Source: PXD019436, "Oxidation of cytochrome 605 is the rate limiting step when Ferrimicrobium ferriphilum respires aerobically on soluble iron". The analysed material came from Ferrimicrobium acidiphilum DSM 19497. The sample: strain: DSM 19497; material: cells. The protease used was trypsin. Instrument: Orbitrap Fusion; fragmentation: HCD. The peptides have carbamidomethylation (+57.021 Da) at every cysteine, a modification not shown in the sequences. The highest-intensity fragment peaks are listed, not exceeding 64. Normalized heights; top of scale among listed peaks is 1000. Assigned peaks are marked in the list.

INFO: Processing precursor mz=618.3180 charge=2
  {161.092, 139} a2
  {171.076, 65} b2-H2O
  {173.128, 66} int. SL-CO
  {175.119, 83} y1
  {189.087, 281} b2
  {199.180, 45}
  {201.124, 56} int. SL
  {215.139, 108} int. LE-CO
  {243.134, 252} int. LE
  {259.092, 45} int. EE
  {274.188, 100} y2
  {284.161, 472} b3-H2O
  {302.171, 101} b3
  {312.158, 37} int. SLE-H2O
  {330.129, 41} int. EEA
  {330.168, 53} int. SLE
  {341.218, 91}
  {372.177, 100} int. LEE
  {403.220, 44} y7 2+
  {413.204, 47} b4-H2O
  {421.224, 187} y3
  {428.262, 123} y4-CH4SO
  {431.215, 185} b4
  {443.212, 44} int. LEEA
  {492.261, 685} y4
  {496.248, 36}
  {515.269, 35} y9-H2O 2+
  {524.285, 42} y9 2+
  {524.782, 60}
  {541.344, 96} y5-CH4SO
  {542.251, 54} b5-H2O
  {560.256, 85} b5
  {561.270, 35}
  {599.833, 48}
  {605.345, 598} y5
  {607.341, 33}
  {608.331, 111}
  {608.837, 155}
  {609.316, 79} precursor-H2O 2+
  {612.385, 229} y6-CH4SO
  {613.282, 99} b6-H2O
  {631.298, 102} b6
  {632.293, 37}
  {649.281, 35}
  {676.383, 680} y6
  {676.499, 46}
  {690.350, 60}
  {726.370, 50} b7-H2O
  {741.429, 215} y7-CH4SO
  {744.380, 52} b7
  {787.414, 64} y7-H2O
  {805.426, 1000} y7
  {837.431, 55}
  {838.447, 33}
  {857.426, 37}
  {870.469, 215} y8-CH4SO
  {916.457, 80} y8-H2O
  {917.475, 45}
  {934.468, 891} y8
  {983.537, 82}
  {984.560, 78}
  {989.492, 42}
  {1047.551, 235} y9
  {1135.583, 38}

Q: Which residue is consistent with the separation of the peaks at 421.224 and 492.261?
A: The peaks are 71.037 apart, matching alanine (A) with residue mass 71.037.

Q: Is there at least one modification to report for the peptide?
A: Yes. Mods: oxidation on M9.

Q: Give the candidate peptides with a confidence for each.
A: TSLEEALAM[Oxidation]VR
Match confidence: confident

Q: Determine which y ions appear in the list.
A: y1, y2, y3, y4, y5, y6, y7, y8 and y9.